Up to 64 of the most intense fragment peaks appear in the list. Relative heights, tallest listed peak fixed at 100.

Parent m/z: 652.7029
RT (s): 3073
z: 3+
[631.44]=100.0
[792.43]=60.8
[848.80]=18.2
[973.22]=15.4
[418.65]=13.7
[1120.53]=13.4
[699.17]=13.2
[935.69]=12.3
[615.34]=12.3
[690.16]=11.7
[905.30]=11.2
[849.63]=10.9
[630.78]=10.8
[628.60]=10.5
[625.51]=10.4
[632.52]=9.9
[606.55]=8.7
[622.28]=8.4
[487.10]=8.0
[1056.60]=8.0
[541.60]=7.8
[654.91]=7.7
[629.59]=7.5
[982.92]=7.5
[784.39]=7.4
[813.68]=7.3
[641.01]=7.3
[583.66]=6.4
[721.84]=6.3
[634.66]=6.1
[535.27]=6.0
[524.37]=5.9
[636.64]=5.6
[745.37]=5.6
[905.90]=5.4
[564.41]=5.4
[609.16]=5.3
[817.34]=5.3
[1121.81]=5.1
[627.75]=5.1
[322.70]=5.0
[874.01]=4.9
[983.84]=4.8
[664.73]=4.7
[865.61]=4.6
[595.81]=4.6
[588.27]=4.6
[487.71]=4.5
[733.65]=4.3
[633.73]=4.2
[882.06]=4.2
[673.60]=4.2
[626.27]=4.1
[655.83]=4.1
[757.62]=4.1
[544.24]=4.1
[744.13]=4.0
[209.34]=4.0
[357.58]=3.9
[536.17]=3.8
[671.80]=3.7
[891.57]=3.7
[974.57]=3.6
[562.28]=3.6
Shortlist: {"EALRM[Oxidation]GAEVFHALAAILK": "secure, 99%"}
Chemical formula: C88H146N24O24S | Calculated monoisotopic mass: 1955.0663 Da | Precursor error: +10.5 ppm | Protein: Enolase (eno, A0A2T5IN80) | Location: 177-194 | Species: Trichococcus patagoniensis | Measured neutral mass: 1955.087 Da
Interpreted peaks: 792.43 [b15²⁺], 848.80 [b16²⁺], 973.22 [b9], 418.65 [y8²⁺], 1120.53 [b10], 699.17 [y7], 606.55 [y11²⁺], 487.10 [b9²⁺], 745.37 [b7], 664.73 [b12²⁺]

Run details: Sample: Trichococcus patagoniensis. Experimental condition: strain: DSM 18806T; material: cells; treatment: growth at 0 °C; extract: French press lysate, in-gel tryptic digest; fraction: gel slice b. Protease used: trypsin. Run on LTQ Orbitrap, fragmented with CID. Fragment masses are of low resolution, good to about 0.5 m/z.